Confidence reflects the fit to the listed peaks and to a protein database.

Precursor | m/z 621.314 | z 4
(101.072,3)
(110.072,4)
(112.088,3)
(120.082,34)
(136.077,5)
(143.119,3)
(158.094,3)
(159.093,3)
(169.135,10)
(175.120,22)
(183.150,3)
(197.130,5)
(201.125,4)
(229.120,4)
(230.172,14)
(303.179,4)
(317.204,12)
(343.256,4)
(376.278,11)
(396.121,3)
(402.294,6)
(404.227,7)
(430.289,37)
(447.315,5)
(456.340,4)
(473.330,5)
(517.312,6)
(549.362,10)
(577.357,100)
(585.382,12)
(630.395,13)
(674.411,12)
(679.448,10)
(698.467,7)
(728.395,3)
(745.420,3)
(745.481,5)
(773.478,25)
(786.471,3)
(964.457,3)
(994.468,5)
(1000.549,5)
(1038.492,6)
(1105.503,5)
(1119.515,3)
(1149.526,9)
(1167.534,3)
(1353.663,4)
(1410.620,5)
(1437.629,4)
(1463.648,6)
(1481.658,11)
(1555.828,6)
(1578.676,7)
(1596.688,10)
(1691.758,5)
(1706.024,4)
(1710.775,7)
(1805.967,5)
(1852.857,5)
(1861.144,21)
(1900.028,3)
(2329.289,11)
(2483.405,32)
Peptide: (tmt)-SLFPVIDAAGDEPSADLLTQR + a calcium ion in place of two protons (+37.947 Da) (site open)
Certainty: 0.45
Other contenders: (tmt)-SIFPVIDAAGDEPSADLLTQR, carrying a calcium ion in place of two protons (+37.947 Da) at an undetermined site, probability 0.45
The sequence fits with Ile and with Leu.
Measured neutral mass: 2481.227 Da
Marked peaks, taking the likeliest candidate:
mz,ion
175.120,y1 +R
303.179,y2 +Q
404.227,y3 +T
517.312,y4 +L
630.395,y5 +L
745.420,y6 +D
1000.549,y9 +PSA
1410.620,y13
1481.658,y14 +A
1596.688,y15 +D
317.204,b1 +(tmt)-S
430.289,b2 +L
577.357,b3 +F
674.411,b4 +P
773.478,b5 +V
1353.663,b11
1852.857,b16
158.094,y1-NH3
728.395,y6-NH3
1463.648,y14-H2O
1578.676,y15-H2O
1691.758,y16-H2O
402.294,a2
549.362,a3
745.481,a5
169.135,int(PV-CO)
197.130,int(PV)
201.125,int(ID-CO)
229.120,int(ID)
101.072,immonium Q
112.088,immonium R-NH3
120.082,immonium F
230.172,cleaved tag

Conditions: The sample comes from Cupriavidus necator H16. Recorded for this sample: strain: H16; material: cells. Peptides were generated by digestion with trypsin. Source instrument: Q Exactive. Note that fragments of known charge are reported as if singly charged.